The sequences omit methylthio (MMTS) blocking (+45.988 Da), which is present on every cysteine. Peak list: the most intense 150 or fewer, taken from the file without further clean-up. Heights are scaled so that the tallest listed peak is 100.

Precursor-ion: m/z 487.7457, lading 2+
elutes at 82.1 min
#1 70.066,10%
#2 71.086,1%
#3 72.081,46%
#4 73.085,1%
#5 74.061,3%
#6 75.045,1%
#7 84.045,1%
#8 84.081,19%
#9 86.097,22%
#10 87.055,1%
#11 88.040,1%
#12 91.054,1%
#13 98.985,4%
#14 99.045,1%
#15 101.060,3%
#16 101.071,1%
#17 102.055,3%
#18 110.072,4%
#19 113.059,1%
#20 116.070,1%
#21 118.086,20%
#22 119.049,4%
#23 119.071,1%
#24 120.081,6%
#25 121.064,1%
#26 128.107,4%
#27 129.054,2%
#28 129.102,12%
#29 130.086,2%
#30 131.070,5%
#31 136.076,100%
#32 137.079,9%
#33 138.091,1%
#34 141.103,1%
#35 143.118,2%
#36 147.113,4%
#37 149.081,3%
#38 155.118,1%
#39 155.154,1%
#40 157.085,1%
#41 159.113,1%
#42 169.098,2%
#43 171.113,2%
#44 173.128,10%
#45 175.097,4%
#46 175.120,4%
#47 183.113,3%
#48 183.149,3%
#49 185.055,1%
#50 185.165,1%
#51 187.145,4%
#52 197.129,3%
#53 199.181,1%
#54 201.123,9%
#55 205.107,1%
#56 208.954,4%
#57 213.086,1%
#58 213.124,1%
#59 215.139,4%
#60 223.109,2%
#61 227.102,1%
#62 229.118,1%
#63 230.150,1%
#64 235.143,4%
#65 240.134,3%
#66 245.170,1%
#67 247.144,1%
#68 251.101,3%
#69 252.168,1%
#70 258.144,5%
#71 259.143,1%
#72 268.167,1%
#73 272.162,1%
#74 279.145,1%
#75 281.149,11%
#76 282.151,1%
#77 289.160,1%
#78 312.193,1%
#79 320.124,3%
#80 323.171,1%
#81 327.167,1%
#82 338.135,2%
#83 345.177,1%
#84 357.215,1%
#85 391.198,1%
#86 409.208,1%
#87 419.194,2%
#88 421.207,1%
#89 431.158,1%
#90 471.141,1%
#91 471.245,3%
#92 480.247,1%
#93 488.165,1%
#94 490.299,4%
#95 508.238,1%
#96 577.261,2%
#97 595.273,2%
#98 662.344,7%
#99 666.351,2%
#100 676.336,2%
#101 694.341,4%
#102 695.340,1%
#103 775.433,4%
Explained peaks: y1 at 118.086; y2 at 281.149; b2 at 258.144; b3 at 345.177; b4 at 508.238; b5 at 595.273; b6 at 694.341; b2-H2O at 240.134; b3-H2O at 327.167; b5-H2O at 577.261; b6-H2O at 676.336; a2 at 230.150; a4 at 480.247; a6 at 666.351; internal SY-CO at 223.109; internal SY at 251.101; internal SYS-H2O at 320.124; internal SYS at 338.135; immonium V at 72.081; immonium E-H2O at 84.045; immonium K-NH3 at 84.081; immonium E at 102.055; immonium Y at 136.076; immonium V+i at 73.085; immonium Y+i at 137.079; y2+i at 282.151; b6+i at 695.340
Proposed sequence: KESYSVYV
Confidence in the match: fairly confident, 95%
Lower-ranked matches: none
Modified residues: none
Chemical formula: C45H67N9O15
Monoisotopic mass: 973.4757 Da
Cleavages seen: 6 of 7
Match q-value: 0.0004
Neutral mass: 973.477 Da
Residues the ladder does not order: K1-E2

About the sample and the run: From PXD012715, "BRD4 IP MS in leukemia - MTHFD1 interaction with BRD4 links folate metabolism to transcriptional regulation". The specimen is from Homo sapiens. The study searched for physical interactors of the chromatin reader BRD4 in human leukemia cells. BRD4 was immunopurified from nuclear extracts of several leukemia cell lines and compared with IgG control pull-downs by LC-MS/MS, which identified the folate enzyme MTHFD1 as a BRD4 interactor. Recorded for this sample: material: nuclear extract of leukemia cells; treatment: anti-BRD4 pull-down; extract: BRD4 immunopurification, on-bead digest. Digestion: trypsin. For these measurements the instrument was Q Exactive and fragmentation was done by HCD.